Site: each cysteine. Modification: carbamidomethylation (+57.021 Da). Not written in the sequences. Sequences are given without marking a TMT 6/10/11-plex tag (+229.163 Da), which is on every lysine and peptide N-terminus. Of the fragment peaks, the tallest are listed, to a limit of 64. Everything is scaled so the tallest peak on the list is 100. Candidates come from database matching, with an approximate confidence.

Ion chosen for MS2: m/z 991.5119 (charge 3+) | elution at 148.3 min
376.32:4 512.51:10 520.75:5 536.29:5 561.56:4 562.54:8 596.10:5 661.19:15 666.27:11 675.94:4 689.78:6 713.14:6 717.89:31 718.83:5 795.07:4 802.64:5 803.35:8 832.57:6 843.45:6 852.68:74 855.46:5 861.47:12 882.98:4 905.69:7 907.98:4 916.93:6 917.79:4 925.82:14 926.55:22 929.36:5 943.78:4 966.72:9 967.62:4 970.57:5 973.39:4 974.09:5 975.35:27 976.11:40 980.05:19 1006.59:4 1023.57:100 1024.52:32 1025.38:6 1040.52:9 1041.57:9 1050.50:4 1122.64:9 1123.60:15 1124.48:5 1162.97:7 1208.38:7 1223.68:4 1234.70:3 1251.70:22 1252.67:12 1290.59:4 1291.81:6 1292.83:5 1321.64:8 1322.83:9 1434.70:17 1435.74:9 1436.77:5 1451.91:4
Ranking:
* YCLPN[Deamidated]GDTGIISTVEVPNYLCK [high]
Modified residues: deamidation on N5 | Elemental formula: C126[13C]8H212N28[15N]2O41S2 | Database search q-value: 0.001 | Protein match: Coatomer subunit alpha (CopA) (PAPYR_4014, A0ABQ8UL54) | Position in protein: 578-599 | Species: Paratrimastix pyriformis | Order not shown by the fragments: Y1-L3, P4-D7, T8-G9, N18-L20
Marked peaks:
376.32: y1
512.51: y6^2
536.29: y2
666.27: b3
675.94: y9^2
717.89: b11^2
852.68: b14-H2O^2
861.47: b14^2 or b5-NH3
882.98: y13^2
916.93: b15-H2O^2
925.82: b15^2
926.55: y5
966.72: b16-H2O^2
975.35: b16^2
1006.59: y6-NH3
1023.57: y6
1024.52: y6 iso1
1050.50: b7
1122.64: y7
1123.60: a8
1234.70: y8-NH3
1251.70: y8
1252.67: y8 iso1
1321.64: b10
1434.70: b11
1435.74: b11 iso1
1451.91: y10

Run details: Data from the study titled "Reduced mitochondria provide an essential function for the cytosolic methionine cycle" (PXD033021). The sample derives from Paratrimastix pyriformis. Sample conditions: material: cells; tmt channels: differential centrifugation subcellular fractions (LOPIT). Digested with trypsin. The peptide ions were fragmented by CID; the mass spectrometer was Orbitrap Fusion. Fragment m/z values are accurate only to about 0.5.